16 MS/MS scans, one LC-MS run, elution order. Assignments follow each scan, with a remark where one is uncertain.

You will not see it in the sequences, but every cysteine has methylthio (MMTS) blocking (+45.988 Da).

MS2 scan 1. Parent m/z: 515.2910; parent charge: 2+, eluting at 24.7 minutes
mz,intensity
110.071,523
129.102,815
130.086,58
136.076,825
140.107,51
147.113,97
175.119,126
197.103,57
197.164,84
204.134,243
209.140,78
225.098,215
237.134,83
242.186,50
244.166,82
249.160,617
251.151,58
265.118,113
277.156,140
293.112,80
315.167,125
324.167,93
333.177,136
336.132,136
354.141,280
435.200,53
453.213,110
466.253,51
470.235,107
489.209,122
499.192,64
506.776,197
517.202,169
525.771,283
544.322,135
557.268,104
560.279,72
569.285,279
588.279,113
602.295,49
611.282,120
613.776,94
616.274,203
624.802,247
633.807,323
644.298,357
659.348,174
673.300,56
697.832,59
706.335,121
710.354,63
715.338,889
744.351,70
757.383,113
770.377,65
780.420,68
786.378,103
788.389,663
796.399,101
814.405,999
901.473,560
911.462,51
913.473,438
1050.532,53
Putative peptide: KLEDQLQR 0.99
Chemical formula: C43H76N14O15
Mass error: +5.8 ppm
Organism: Rattus norvegicus
Labelled peaks: 788.389 = y6; 901.473 = y7; 506.776 = p-NH3++; 659.348 = y5; 544.322 = y4; 175.119 = y1; 770.377 = y6-H2O; 242.186 = b2
Likely also present: IYESHVGISSHEGK, 3+, precursor 514.92. Ions: 147.113 = y1; 204.134 = y2; 277.156 = b2; 333.177 = y3; 470.235 = y4; 557.268 = y5; 644.298 = y6; 757.383 = y7; 786.378 = b7; 814.405 = y8; 913.473 = y9; 1050.532 = y10

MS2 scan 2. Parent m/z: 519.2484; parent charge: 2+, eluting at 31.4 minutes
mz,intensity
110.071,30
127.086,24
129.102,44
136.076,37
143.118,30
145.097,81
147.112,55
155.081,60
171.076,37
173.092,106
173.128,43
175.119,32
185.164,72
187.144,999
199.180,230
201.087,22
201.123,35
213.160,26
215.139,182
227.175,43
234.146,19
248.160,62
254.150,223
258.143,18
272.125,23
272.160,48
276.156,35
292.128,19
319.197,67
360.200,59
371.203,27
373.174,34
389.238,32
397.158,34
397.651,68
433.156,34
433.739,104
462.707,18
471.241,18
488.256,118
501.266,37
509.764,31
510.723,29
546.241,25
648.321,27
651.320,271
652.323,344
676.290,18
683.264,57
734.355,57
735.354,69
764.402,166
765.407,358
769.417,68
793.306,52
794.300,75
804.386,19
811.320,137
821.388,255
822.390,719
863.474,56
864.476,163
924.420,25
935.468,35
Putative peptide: LIQYCHSK 0.90
Chemical formula: C45H72N12O12S2
Mass error: -1.1 ppm
Labelled peaks: 199.180 = a2; 811.320 = y6; 794.300 = y6-NH3; 397.651 = y6-NH3++; 683.264 = y5; 147.112 = y1; 793.306 = y6-H2O; 129.102 = y1-H2O; 227.175 = b2; 501.266 = b4-NH3; 136.076 = Y immonium; 397.158 = y6-H2O++; 110.071 = H immonium; 371.203 = y3; 234.146 = y2; 462.707 = y7++
Likely also present: ATVLYQGQR, 2+, precursor 518.28. Ions: 173.092 = b2; 175.119 = y1; 272.160 = b3; 360.200 = y3; 488.256 = y4; 651.320 = y5; 764.402 = y6; 863.474 = y7

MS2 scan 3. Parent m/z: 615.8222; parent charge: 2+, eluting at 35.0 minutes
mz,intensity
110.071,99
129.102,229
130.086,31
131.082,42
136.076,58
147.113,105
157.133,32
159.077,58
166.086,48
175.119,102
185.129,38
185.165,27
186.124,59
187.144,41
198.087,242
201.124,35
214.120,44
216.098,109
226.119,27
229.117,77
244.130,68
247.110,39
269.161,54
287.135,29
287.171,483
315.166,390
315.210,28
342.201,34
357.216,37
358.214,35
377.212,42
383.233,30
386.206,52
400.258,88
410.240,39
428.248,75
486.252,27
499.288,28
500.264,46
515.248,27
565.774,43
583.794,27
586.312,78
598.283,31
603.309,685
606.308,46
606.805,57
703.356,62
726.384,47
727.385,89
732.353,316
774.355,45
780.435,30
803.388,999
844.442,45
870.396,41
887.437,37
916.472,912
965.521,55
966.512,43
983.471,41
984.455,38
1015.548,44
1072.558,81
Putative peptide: ASGVIAEPETTR 0.99
Chemical formula: C51H87N15O20
Mass error: +3.8 ppm
Organism: Rattus norvegicus
Labelled peaks: 803.388 = y7; 916.472 = y8; 603.309 = y5; 287.171 = a4; 315.166 = b4; 732.353 = y6; 198.087 = b3-H2O; 216.098 = b3; 175.119 = y1; 400.258 = a5; 1072.558 = y10; 428.248 = b5; 244.130 = int(SGV); 159.077 = b2; 1015.548 = y9; 131.082 = a2; 377.212 = y3; 410.240 = b5-H2O; 185.129 = int(IA); 157.133 = int(IA-CO); 499.288 = b6; 226.119 = int(SGV-H2O)

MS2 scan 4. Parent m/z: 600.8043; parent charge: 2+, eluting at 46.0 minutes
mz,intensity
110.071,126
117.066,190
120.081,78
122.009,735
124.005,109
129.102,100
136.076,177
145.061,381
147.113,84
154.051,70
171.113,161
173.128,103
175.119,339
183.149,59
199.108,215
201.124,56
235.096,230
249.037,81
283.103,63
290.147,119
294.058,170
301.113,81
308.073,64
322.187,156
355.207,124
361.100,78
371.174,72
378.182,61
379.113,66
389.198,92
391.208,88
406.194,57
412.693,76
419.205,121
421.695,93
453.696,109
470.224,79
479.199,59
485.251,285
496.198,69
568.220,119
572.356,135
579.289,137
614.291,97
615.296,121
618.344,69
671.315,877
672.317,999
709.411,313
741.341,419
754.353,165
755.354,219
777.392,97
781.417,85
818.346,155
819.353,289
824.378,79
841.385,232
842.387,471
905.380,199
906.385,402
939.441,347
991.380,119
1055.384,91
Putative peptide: ACSAIHAVNLR 0.90
Chemical formula: C49H85N17O14S2
Mass error: +3.1 ppm
Organism: Rattus norvegicus
Labelled peaks: 175.119 = y1; 709.411 = y6; 572.356 = y5; 110.071 = H immonium; 355.207 = y6++; 361.100 = b4-H2O; 379.113 = b4; 308.073 = b3

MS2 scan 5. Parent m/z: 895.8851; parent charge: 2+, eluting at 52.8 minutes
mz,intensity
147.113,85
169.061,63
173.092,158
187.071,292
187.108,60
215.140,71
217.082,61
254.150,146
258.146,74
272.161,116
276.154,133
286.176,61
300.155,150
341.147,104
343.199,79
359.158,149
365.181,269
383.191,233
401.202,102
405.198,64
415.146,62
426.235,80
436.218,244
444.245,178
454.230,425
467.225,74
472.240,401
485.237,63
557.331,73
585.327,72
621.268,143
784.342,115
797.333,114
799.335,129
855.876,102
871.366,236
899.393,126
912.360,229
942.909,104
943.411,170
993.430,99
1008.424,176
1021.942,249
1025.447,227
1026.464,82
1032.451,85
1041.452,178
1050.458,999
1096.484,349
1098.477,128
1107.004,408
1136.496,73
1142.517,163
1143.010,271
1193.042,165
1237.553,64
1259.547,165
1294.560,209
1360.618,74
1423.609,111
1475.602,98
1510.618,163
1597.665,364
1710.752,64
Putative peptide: VSEDTYALDSESSMEK 0.99
Chemical formula: C73H115N17O33S
Mass error: -0.4 ppm
Labelled peaks: 1096.484 = y10; 912.360 = y8; 1025.447 = y9; 1008.424 = y9-NH3; 1259.547 = y11; 621.268 = y11-H2O++; 276.154 = y2; 797.333 = y7; 147.113 = y1; 258.146 = y2-H2O; 187.108 = b2

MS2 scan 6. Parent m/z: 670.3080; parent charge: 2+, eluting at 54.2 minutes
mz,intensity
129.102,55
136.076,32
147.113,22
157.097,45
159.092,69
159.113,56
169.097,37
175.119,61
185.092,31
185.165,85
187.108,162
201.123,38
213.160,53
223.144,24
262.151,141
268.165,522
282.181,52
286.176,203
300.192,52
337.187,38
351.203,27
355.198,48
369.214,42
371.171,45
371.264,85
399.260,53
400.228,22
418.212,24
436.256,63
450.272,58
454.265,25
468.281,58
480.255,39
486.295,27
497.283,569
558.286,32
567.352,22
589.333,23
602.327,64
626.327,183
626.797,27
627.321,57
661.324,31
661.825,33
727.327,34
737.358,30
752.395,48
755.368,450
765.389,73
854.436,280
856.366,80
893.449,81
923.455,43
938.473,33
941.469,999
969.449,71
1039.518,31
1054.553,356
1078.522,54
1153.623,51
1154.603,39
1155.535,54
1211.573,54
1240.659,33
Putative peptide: SPWIETGSGYDK 0.90
Chemical formula: C60H86N14O21
Mass error: -5.8 ppm
Organism: Rattus norvegicus
Labelled peaks: 856.366 = y8; 969.449 = y9; 159.092 = W immonium; 129.102 = y1-H2O; 1155.535 = y10; 371.171 = b3; 157.097 = a2; 727.327 = y7; 136.076 = Y immonium; 185.092 = b2; 626.797 = y11++; 147.113 = y1

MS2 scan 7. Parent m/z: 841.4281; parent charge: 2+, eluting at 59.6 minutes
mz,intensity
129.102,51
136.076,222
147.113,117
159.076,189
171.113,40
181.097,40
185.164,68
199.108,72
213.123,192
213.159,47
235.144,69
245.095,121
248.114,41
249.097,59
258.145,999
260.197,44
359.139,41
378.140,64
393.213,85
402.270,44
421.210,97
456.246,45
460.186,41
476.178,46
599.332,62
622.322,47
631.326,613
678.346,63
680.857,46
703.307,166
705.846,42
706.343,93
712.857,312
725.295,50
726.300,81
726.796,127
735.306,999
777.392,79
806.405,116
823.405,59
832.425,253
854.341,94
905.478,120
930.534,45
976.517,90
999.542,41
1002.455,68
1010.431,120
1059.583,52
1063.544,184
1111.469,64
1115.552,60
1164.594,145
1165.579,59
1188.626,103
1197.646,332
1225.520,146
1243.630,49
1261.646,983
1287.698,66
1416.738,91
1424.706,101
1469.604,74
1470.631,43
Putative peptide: SAVYPTSAVQM(ox)EAALK 0.99
Chemical formula: C73H120N18O25S
Mass error: +1.4 ppm
Organism: Rattus norvegicus
Labelled peaks: 258.145 = b3; 1261.646 = y12; 631.326 = y12++; 1197.646 = y12-CH4SO; 712.857 = y13++; 832.425 = p-H2O++; 136.076 = Y immonium; 159.076 = b2; 1063.544 = y10; 1164.594 = y11; 905.478 = y8; 147.113 = y1; 806.405 = y7; 1424.706 = y13; 421.210 = b4; 706.343 = b7; 976.517 = y9; 393.213 = a4; 199.108 = int(PT); 678.346 = y6; 129.102 = y1-H2O; 1243.630 = y12-H2O; 622.322 = y12-H2O++; 680.857 = y13-CH4SO++; 476.178 = int(QM(ox)EA); 456.246 = int(PTSAV); 260.197 = y2; 402.270 = y4; 999.542 = y10-CH4SO; 171.113 = int(AV); 181.097 = int(PT-H2O)
Likely also present: VLPM(ox)NTGVEAGETACK, 2+, precursor 841.39. Ions: 213.159 = b2; 725.295 = y7; 854.341 = y8; 1010.431 = y10; 1111.469 = y11; 1225.520 = y12; 1469.604 = y14

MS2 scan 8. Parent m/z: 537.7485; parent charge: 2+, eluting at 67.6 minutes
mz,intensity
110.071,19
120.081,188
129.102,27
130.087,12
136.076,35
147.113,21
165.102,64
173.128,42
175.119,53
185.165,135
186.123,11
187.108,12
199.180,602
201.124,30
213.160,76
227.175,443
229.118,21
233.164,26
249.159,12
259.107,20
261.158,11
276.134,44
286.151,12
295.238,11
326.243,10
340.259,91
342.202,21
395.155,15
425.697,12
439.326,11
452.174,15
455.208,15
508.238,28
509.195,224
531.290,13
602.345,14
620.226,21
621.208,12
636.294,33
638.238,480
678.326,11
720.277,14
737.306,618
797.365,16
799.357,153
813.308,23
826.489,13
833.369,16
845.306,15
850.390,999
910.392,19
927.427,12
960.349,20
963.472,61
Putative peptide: FQYQLACR 0.90
Chemical formula: C47H71N13O12S2
Mass error: +3.5 ppm
Organism: Rattus norvegicus
Labelled peaks: 120.081 = F immonium; 799.357 = y6; 175.119 = y1; 276.134 = b2; 136.076 = Y immonium; 636.294 = y5; 508.238 = y4; 259.107 = b2-NH3; 910.392 = y7-NH3; 395.155 = y3; 927.427 = y7

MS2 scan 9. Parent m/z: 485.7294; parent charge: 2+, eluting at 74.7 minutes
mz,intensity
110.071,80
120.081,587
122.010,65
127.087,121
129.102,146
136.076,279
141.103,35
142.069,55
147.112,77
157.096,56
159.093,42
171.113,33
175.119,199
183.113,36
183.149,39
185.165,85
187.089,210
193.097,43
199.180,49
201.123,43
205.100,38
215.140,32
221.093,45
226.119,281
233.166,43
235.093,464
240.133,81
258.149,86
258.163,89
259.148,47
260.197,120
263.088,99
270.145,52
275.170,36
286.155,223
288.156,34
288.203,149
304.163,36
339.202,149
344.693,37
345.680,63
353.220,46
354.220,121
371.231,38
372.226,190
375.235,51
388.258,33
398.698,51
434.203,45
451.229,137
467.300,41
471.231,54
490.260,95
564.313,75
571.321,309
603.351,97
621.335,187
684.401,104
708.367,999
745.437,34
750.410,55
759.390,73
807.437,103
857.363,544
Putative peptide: LCSGLFER 0.99
Chemical formula: C41H67N11O12S2
Mass error: +3.1 ppm
Organism: Rattus norvegicus
Labelled peaks: 708.367 = y6; 120.081 = F immonium; 857.363 = y7; 235.093 = a2; 175.119 = y1; 621.335 = y5; 451.229 = y3; 263.088 = b2; 564.313 = y4; 345.680 = y6-H2O++; 434.203 = y3-NH3; 304.163 = y2; 171.113 = int(GL)
Likely also present: YGFIDLSR, 2+, precursor 485.75. Ions: 221.093 = b2; 375.235 = y3; 490.260 = y4; 750.410 = y6; 807.437 = y7

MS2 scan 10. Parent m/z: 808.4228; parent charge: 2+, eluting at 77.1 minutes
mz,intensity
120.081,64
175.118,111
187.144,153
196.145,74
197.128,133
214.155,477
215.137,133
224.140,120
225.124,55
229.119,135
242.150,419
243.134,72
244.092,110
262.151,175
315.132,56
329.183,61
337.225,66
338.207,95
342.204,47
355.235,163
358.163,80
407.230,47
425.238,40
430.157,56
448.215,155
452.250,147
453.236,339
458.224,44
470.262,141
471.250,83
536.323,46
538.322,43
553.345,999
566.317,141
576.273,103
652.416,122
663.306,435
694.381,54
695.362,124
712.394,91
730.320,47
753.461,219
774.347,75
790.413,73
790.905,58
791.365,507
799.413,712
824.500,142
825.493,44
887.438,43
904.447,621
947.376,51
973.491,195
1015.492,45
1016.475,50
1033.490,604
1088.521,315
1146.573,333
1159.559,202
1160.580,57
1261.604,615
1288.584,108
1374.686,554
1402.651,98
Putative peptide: QLLDLELQSQGESR 0.99
Chemical formula: C67H114N20O26
Mass error: +6.0 ppm
Labelled peaks: 799.413 = p-H2O++; 904.447 = y8; 1261.604 = y11; 1033.490 = y9; 1374.686 = y12; 791.365 = y7; 214.155 = a2; 663.306 = y6; 242.150 = b2; 453.236 = b4-NH3; 1146.573 = y10; 262.151 = y2; 355.235 = b3; 448.215 = y4; 452.250 = b4-H2O; 566.317 = b5-NH3; 470.262 = b4; 229.119 = int(LD); 695.362 = b6-NH3; 224.140 = b2-H2O; 175.118 = y1; 576.273 = y5; 338.207 = b3-NH3; 712.394 = b6; 358.163 = int(DLE); 243.134 = int(LE); 337.225 = b3-H2O; 315.132 = int(QGE); 225.124 = b2-NH3; 694.381 = b6-H2O; 1016.475 = y9-NH3; 342.204 = int(LLD)
Likely also present: TLNEADCATVPPAIR, 2+, precursor 808.89. Ions: 215.137 = b2; 329.183 = b3; 458.224 = b4; 553.345 = y5; 652.416 = y6; 753.461 = y7; 824.500 = y8; 973.491 = y9; 1088.521 = y10; 1159.559 = y11; 1402.651 = y13

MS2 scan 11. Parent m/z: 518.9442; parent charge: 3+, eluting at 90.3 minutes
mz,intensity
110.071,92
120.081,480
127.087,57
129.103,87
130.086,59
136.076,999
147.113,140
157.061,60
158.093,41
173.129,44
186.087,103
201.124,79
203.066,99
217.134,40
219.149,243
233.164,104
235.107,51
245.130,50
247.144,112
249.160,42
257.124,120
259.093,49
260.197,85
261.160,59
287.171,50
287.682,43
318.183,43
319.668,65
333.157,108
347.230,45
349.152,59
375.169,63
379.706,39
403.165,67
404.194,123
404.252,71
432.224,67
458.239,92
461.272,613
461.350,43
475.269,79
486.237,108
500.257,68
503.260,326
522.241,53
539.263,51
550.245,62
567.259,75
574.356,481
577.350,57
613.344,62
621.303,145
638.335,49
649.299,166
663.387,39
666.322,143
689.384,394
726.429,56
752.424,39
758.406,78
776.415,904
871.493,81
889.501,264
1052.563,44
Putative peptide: VFANAYLSDLGGSIK 0.99
Chemical formula: C71H111N17O22
Mass error: +1.2 ppm
Organism: Rattus norvegicus
Labelled peaks: 136.076 = Y immonium; 776.415 = y8; 461.272 = y5; 574.356 = y6; 120.081 = F immonium; 689.384 = y7; 503.260 = b5; 889.501 = y9; 219.149 = a2; 649.299 = b6-NH3; 666.322 = b6; 147.113 = y1; 404.194 = int(FANA); 257.124 = int(ANA); 247.144 = b2; 486.237 = b5-NH3; 333.157 = int(FAN); 186.087 = int(AN); 203.066 = int(SD); 129.103 = y1-H2O; 260.197 = y2; 871.493 = y9-H2O; 201.124 = int(LS); 475.269 = a5; 758.406 = y8-H2O; 404.252 = y4; 432.224 = b4; 349.152 = int(NAY); 130.086 = y1-NH3; 235.107 = int(AY); 638.335 = a6; 347.230 = y3; 173.129 = int(LS-CO); 1052.563 = y10; 287.682 = y6++; 318.183 = b3; 158.093 = int(AN-CO); 379.706 = y8-H2O++

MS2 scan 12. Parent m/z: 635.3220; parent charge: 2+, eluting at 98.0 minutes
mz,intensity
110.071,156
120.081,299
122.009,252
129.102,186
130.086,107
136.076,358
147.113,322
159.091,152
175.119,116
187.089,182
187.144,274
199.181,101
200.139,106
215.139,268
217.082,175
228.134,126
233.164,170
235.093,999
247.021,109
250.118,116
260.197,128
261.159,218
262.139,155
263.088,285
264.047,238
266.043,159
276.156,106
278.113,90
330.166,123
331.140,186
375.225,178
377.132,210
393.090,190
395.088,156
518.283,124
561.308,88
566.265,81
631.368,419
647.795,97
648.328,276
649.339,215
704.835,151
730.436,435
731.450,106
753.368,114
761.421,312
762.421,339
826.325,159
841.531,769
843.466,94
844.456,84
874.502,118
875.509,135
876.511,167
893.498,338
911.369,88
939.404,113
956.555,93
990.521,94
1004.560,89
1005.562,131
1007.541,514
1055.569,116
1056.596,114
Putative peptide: CLNYVLEELK 0.90
Chemical formula: C56H92N12O17S2
Mass error: +11.8 ppm
Organism: Rattus norvegicus
Labelled peaks: 235.093 = a2; 1007.541 = y8; 730.436 = y6; 631.368 = y5; 136.076 = Y immonium; 893.498 = y7; 147.113 = y1; 263.088 = b2; 122.009 = a1; 377.132 = b3; 129.102 = y1-H2O; 260.197 = y2; 518.283 = y4; 130.086 = y1-NH3; 990.521 = y8-NH3
Likely also present: CNEIISWLDK, 2+, precursor 633.80. Ions: 262.139 = y2; 264.047 = b2; 375.225 = y3; 393.090 = b3; 561.308 = y4; 761.421 = y6; 874.502 = y7

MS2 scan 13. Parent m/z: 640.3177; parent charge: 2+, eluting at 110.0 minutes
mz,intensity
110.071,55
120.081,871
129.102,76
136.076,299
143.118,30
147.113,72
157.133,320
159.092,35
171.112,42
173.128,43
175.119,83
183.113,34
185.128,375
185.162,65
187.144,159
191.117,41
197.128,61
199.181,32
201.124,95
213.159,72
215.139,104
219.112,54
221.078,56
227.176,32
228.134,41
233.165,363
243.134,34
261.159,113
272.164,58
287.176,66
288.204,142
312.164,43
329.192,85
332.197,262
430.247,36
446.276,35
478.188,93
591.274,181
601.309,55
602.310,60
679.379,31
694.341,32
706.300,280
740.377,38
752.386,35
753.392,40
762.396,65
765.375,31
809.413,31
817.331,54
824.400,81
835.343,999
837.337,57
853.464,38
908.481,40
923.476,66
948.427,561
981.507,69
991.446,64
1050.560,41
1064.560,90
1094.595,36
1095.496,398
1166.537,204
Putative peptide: LAFIEDLCGPR 0.99
Chemical formula: C56H90N14O16S2
Mass error: +8.4 ppm
Organism: Rattus norvegicus
Labelled peaks: 835.343 = y7; 120.081 = F immonium; 948.427 = y8; 1095.496 = y9; 185.128 = b2; 233.165 = int(FI-CO); 157.133 = a2; 706.300 = y6; 332.197 = b3; 1166.537 = y10; 591.274 = y5; 261.159 = int(FI); 215.139 = int(IE-CO); 478.188 = y4; 329.192 = y3; 175.119 = y1; 219.112 = int(AF); 817.331 = y7-H2O; 312.164 = y3-NH3; 191.117 = int(AF-CO); 243.134 = int(IE)

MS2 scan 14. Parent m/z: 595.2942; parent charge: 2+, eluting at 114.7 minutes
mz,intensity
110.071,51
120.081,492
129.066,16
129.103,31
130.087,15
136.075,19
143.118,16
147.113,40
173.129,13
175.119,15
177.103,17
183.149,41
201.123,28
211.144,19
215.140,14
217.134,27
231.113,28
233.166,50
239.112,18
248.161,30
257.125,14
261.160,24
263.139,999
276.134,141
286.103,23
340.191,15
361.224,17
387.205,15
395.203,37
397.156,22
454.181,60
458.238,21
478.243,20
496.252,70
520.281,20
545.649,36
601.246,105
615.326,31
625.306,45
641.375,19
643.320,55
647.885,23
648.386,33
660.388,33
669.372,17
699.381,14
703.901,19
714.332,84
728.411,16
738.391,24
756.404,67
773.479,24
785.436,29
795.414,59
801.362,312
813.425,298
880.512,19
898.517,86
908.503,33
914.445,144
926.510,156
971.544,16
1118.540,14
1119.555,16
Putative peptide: AGFLSLFGCTK 0.99
Chemical formula: C54H84N12O14S2
Mass error: +5.6 ppm
Labelled peaks: 120.081 = F immonium; 801.362 = y7; 914.445 = y8; 276.134 = b3; 601.246 = y5; 714.332 = y6; 454.181 = y4; 147.113 = y1; 129.103 = y1-H2O; 248.161 = y2; 397.156 = y3; 458.238 = b5-H2O; 129.066 = b2; 130.087 = y1-NH3; 1118.540 = y10

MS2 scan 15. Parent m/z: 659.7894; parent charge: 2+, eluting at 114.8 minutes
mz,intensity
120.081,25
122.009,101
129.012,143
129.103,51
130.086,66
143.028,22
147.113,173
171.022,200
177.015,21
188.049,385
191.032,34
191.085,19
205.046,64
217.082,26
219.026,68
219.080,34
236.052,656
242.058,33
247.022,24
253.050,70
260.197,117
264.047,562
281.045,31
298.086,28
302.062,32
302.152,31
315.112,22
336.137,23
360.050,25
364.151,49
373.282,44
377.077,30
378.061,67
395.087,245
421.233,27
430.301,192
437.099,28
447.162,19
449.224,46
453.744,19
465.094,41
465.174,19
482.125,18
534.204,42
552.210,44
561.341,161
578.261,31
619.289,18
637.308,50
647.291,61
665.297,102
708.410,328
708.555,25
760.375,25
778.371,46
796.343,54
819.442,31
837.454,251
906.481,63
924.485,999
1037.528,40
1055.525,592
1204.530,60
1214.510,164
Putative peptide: NCMSEFMGLIK 0.99
Chemical formula: C55H91N13O16S4
Mass error: +4.0 ppm
Organism: Rattus norvegicus
Labelled peaks: 924.485 = y8; 236.052 = a2; 1055.525 = y9; 264.047 = b2; 708.410 = y6; 837.454 = y7; 395.087 = b3; 430.301 = y4; 147.113 = y1; 561.341 = y5; 260.197 = y2; 253.050 = int(CM-CO); 378.061 = b3-NH3; 130.086 = y1-NH3; 906.481 = y8-H2O; 1204.530 = y10; 129.103 = y1-H2O; 364.151 = int(SEF); 449.224 = int(FMGL); 373.282 = y3; 465.094 = b4-NH3; 219.080 = int(MS); 302.152 = int(MGL); 281.045 = int(CM); 819.442 = y7-H2O; 377.077 = b3-H2O; 217.082 = int(SE); 120.081 = F immonium; 247.022 = b2-NH3; 336.137 = int(FMG); 453.744 = y8-H2O++; 191.085 = int(MS-CO)

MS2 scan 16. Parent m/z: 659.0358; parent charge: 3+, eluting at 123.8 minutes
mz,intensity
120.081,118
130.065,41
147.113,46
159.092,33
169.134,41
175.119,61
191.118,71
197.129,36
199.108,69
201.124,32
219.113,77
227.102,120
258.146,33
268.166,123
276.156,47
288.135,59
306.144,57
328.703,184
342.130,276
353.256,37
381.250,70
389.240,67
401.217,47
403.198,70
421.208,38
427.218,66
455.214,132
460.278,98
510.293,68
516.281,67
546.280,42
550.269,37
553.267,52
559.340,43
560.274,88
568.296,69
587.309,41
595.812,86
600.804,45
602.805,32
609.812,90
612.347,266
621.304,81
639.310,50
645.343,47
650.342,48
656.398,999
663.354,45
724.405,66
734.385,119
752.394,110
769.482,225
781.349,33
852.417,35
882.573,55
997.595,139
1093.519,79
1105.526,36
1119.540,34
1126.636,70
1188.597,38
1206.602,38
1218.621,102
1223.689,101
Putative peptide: FASIYGIPEDIIPVAIEK 0.50 / FASLYGIPEDIIPVAIEK 0.50
Mass alone cannot separate the I and L versions.
Labelled peaks, taking the likeliest candidate: 656.398 = y6; 342.130 = int(PED); 612.347 = y11++; 769.482 = y7; 328.703 = y6++; 997.595 = y9; 455.214 = int(IPED); 268.166 = int(GIP); 227.102 = int(PE); 734.385 = b7-H2O; 120.081 = F immonium; 752.394 = b7; 1223.689 = y11; 460.278 = y4; 621.304 = b6-H2O; 1093.519 = b10; 219.113 = b2; 191.118 = a2; 381.250 = int(IPVA); 1126.636 = y10; 568.296 = int(PEDII); 199.108 = int(PE-CO); 510.293 = int(PVAIE); 389.240 = y3; 724.405 = a7; 288.135 = b3-H2O; 306.144 = b3; 882.573 = y8; 639.310 = b6; 401.217 = b4-H2O; 276.156 = y2; 147.113 = y1; 559.340 = y5; 169.134 = int(PV-CO); 1206.602 = b11; 421.208 = int(SIYG); 1188.597 = b11-H2O; 197.129 = int(PV); 258.146 = y2-H2O; 201.124 = int(SI)

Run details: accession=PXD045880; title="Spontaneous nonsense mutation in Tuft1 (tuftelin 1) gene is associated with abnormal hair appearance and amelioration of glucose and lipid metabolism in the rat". Sample species: Rattus norvegicus. Digested with trypsin. Mass spectrometer Orbitrap Exploris 480, fragmentation HCD.